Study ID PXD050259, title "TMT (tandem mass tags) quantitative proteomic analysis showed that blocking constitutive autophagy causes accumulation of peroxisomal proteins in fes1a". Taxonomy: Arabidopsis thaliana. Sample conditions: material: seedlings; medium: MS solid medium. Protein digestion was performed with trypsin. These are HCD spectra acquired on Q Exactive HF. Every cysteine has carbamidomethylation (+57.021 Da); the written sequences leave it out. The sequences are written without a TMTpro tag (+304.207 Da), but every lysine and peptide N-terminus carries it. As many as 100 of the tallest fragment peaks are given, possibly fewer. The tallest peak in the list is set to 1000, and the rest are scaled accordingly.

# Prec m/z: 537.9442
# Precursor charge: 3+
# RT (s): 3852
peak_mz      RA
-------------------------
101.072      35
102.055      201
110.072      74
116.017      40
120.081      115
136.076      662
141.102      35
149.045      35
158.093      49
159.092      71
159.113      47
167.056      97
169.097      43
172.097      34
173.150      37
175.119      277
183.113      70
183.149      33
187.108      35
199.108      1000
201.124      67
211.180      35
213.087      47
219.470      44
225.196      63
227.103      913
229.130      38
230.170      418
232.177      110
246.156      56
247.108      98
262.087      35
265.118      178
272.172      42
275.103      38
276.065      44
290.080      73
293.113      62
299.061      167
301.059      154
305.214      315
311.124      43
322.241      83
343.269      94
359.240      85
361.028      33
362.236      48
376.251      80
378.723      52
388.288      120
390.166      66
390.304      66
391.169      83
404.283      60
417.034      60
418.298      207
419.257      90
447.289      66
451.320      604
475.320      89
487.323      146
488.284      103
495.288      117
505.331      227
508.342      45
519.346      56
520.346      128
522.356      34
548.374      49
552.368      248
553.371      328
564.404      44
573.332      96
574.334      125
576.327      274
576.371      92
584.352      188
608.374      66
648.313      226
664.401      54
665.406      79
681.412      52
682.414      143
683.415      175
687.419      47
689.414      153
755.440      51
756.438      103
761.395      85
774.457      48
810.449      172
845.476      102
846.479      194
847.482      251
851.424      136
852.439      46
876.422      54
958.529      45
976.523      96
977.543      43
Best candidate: LSACDLCEIAR (prob. 90%)
PTMs: only the fixed ones; Calculated monoisotopic mass: 1610.8081 Da; Matched intensity: 19%; Bonds covered: 10 of 10; Protein: AMP deaminase (AMPD, O80452); Protein positions: 761-771; Species: Arabidopsis thaliana; Residues whose order the peaks leave open: none
Matched peaks: 175.119 = y1; 246.156 = y2; 359.240 = y3; 488.284 = y4; 648.313 = y5; 761.395 = y6; 876.422 = y7; 418.298 = b1; 505.331 = b2; 576.371 = b3; 851.424 = b5; 158.093 = y1-17; 229.130 = y2-17; 487.323 = b2-18; 390.304 = a1; 548.374 = a3; 102.055 = Imm-E; 305.214 = cleaved tag
Probably mixed in: AAELLPEPALQR (3+), giving 447.289 = b2; 576.327 = b3; 584.352 = y5; 689.414 = b4; 810.449 = y7